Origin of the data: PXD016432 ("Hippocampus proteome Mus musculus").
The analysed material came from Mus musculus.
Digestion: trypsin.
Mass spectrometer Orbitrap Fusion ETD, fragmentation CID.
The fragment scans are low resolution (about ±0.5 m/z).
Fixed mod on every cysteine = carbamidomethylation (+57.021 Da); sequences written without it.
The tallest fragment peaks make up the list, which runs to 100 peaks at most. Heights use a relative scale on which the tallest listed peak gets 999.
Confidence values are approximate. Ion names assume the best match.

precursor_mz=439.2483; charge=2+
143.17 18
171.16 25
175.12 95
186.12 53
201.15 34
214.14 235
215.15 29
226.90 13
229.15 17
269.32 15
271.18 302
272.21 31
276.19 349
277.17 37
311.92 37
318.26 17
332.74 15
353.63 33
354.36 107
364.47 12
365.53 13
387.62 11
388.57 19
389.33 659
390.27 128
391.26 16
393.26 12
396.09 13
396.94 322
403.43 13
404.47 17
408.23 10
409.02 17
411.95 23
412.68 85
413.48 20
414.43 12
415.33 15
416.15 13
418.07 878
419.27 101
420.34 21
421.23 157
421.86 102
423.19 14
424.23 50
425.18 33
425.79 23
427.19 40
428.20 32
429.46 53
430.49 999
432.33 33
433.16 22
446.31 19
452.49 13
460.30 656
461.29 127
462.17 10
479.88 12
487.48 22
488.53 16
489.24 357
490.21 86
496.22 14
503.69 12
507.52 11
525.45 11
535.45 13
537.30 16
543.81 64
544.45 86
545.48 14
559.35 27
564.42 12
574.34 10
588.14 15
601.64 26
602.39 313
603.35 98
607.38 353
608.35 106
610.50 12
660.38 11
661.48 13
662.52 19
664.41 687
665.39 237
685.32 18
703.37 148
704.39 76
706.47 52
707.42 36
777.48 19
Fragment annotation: y1+ (175.12) | a2+ (186.12) | b2+ (214.14) | b3+ (271.18) | y2+ (276.19) | y3+ (389.33) | y3+ iso1 (390.27) | parent-H2O++ (430.49) | y4+ (460.30) | y4+ iso1 (461.29) | b5+ (489.24) | b5+ iso1 (490.21) | b6+ (602.39) | b6+ iso1 (603.35) | y5+ (607.38) | y5+ iso1 (608.35) | y6+ (664.41) | y6+ iso1 (665.39) | b7+ (703.37) | b7+ iso1 (704.39)
Leading candidate: [+43.0058]-GIGFAITR [very likely]
Mods: carbamylation on the N-terminus | Formula: C39H64N12O11 | Precursor mass error: +0.3 ppm | Share of listed intensity explained: 65% | Backbone bonds with an ion: 6 of 7 | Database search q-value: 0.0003 | Precursor neutral mass: 876.482 Da